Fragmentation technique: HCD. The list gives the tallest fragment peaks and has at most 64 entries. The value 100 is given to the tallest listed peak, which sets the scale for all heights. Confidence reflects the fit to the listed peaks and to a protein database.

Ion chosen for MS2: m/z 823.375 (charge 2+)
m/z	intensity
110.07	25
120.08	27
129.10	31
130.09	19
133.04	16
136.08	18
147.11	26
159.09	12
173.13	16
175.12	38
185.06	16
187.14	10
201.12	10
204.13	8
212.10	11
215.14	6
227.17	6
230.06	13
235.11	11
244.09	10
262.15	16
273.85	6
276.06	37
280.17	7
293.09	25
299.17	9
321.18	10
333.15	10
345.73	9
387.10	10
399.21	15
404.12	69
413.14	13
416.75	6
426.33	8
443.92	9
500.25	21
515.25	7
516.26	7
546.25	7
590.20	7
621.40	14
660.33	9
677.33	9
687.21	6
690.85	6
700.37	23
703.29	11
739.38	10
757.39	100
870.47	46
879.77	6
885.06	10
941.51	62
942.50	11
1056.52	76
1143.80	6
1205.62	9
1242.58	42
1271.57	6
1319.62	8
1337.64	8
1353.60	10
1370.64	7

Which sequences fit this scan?
C(cam)DQWDALGSLTHSR (99%)

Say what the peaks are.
{"175.12": "y1", "262.15": "y2", "399.21": "y3", "500.25": "y4", "700.37": "y6", "757.39": "y7", "870.47": "y8", "941.51": "y9", "276.06": "b2", "404.12": "b3", "590.20": "b4", "739.38": "y7-H2O", "677.33": "y12-NH3++", "387.10": "b3-NH3", "133.04": "a1", "173.13": "int. SL-CO", "187.14": "int. LT-CO", "201.12": "int. SL", "215.14": "int. LT", "244.09": "int. DQ", "110.07": "immonium H", "159.09": "immonium W"}

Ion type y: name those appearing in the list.
y1, y2, y3, y4, y6, y7, y8 and y9.

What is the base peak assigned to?
m/z 757.39, ion y7, the last 7 residues (GSLTHSR), charge 1+.